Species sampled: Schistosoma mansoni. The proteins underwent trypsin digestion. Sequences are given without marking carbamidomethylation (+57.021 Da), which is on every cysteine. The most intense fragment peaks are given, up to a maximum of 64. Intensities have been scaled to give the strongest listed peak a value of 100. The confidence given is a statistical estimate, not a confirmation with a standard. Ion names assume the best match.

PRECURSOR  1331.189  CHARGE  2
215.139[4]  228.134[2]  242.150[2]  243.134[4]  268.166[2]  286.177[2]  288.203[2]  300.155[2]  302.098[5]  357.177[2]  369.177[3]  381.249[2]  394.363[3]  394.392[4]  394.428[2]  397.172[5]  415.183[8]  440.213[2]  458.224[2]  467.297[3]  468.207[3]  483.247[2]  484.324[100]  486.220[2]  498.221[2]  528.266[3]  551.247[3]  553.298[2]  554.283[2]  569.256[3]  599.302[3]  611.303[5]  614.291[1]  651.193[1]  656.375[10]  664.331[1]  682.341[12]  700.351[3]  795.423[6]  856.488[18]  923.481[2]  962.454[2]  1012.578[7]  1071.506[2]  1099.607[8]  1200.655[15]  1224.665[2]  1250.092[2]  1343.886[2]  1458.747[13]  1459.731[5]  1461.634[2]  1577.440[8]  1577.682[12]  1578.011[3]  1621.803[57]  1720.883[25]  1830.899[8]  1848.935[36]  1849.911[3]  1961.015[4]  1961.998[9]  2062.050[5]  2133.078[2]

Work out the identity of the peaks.
y4 484.324; y15 1621.803; y17 1848.935; y16 1720.883; y8 856.488; y12 1200.655; y14 1458.747; b7-18 682.341; y6 656.375; y18 1961.998; b4 415.183; y11 1099.607; y10 1012.578; b8-18 795.423; b4-18 397.172; int EGD 302.098; b2 243.134; a2 215.139; y4-17 467.297; b5 528.266; b6 599.302; int VGDP 369.177; b7 700.351; int LAT-18 268.166; int LAT 286.177; b9-18 923.481; int GDLA 357.177; int IQ 242.150; int QV 228.134; y2 288.203; b3 300.155

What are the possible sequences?
LEGDLATIQVYEETSGVTVGDPVLR, 99%

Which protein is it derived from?
H(+)-transporting two-sector ATPase (A0A3Q0KP48), residues 58 to 82.

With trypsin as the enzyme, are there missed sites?
Missed cleavages: none.

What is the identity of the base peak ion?
The peak at m/z 484.324 belongs to y4, i.e. the last 4 residues (PVLR), charge 1+.